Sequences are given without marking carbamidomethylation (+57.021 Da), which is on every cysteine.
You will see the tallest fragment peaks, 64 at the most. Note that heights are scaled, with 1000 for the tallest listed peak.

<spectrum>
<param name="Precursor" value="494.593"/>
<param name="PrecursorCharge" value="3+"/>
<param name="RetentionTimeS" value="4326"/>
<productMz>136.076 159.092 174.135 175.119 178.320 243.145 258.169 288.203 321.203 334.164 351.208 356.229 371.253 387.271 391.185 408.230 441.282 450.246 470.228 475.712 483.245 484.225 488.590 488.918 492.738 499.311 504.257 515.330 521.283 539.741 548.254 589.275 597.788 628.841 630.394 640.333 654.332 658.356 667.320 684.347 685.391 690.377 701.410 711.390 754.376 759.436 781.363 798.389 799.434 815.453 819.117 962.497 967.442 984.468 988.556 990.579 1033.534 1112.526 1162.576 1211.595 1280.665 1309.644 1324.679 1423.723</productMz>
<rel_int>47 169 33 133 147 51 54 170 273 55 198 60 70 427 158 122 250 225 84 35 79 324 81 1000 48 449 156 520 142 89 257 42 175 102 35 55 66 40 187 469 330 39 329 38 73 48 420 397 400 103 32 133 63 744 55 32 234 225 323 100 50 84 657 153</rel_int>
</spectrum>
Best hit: RFEAYNWQVIR
Assignment confidence: secure, 99%
Mods: none
Chemical formula: C69H100N20O17
Theoretical neutral mass: 1480.7575 Da
Intensity explained: 88%
Cleavages seen: 10 of 10
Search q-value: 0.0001
Precursor neutral mass: 1480.757 Da
Order not shown by the fragments: none
Fragment annotation: Y immonium at 136.076 | W immonium at 159.092 | c(1) at 174.135 | y(1) at 175.119 | y(4)++ at 258.169 | y(2) at 288.203 | c(2) at 321.203 | b(5)++ at 334.164 | y(5)++ at 351.208 | z(3) at 371.253 | y(3) at 387.271 | b(6)++ at 391.185 | y(6)++ at 408.230 | c(3) at 450.246 | b(7)-NH3++ at 475.712 | b(7)++ at 484.225 | precursor-H2O+++ at 488.590 | precursor-NH3+++ at 488.918 | c(7)++ at 492.738 | z(4) at 499.311 | b(4) at 504.257 | y(4) at 515.330 | c(4) at 521.283 | b(8)-NH3++ at 539.741 | b(8)++ at 548.254 | b(9)-NH3++ at 589.275 | b(9)++ at 597.788 | b(10)++ at 654.332 | b(5) at 667.320 | c(5) at 684.347 | z(5) at 685.391 | y(5) at 701.410 | b(6) at 781.363 | c(6) at 798.389 | z(6) at 799.434 | y(6) at 815.453 | z(7) at 962.497 | b(7) at 967.442 | c(7) at 984.468 | z(8) at 1033.534 | c(8) at 1112.526 | z(9) at 1162.576 | c(9) at 1211.595 | z(10) at 1309.644 | c(10) at 1324.679

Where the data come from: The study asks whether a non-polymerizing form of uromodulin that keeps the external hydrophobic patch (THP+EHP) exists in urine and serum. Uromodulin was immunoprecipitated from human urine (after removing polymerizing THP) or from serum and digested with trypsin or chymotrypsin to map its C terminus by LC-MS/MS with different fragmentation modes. Experimental condition: organism: Homo sapiens; method: Orbitrap Fusion Lumos, trypsin digest, EThcD. Protein digestion was performed with trypsin. The data were collected using EThcD fragmentation.